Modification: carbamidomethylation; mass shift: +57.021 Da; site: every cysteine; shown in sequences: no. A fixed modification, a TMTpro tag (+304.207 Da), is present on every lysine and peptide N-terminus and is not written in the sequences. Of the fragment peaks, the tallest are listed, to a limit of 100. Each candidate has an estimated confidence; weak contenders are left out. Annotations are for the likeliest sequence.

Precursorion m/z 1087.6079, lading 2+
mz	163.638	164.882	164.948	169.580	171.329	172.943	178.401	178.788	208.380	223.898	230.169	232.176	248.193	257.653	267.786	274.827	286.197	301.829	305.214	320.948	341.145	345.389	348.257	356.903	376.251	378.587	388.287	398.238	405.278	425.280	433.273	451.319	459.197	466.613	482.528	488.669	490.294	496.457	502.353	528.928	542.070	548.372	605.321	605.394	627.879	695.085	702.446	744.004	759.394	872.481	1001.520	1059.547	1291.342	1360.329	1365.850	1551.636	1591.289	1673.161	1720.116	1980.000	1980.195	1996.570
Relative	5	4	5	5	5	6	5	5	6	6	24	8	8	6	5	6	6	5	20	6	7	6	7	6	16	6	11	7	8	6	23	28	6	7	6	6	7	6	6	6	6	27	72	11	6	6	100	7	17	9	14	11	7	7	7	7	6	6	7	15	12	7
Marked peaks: 451.319 y1, 548.372 y2, 605.394 y3, 702.446 y4, 433.273 b1, 490.294 b2, 605.321 b3, 759.394 b5, 872.481 b6, 1001.520 b7, 405.278 a1, 305.214 whole tag
Candidates, best first:
- QGDPGIEGPIGFPGPK (0.99)
PTMs: only the fixed ones | Chemical formula: C87[13C]14H158N20[15N]4O28 | Theoretical neutral mass: 2173.2028 Da | Error: -0.7 ppm | Protein: Collagen alpha-2(VI) chain (COL6A2, P12110) | Organism: Homo sapiens

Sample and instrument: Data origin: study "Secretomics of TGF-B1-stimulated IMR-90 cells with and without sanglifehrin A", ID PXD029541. The sample was sourced from Homo sapiens. Sample conditions: strain: IMR-90; material: lung fibroblast culture supernatant (secretome); method: TMT multiplexed, Orbitrap Fusion Lumos; extract: tryptic peptides. For digestion, trypsin was used.